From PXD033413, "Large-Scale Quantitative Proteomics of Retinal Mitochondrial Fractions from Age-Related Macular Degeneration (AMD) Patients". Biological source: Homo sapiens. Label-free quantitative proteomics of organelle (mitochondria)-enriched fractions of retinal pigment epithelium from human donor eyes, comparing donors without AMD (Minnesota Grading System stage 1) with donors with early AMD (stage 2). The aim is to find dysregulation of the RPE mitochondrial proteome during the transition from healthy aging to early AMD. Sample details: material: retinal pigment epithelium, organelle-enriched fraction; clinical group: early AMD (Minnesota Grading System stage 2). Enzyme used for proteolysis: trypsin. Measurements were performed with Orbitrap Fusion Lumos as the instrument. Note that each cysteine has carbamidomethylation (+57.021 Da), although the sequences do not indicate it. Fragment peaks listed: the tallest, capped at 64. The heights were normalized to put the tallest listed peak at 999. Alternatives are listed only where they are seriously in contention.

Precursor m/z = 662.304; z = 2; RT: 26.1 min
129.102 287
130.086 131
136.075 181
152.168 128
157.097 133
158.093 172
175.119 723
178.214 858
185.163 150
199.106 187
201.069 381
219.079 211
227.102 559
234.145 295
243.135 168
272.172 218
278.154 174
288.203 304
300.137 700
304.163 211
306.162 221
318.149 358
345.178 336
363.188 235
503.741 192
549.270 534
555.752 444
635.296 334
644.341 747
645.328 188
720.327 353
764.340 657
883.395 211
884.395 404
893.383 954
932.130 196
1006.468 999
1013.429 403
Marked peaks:
y1 +R 175.119
y5 635.296
y6 +E 764.340
y7 +E 893.383
y8 +I 1006.468
y8 2+ 503.741
b2 +MS 219.079
b3 +V 318.149
y1-NH3 158.093
b2-H2O 201.069
b3-H2O 300.137
IE internal 243.135
Candidate: MSVIEEGDCKR
Certainty: very strong
Mods: only the fixed ones
Chemical formula: C52H90N16O20S2
Backbone bonds with an ion: 6 of 10
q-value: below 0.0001
Taxon: Homo sapiens
Measured neutral mass: 1322.593 Da
Order not fixed by the main ion series: M1-S2, G7-K10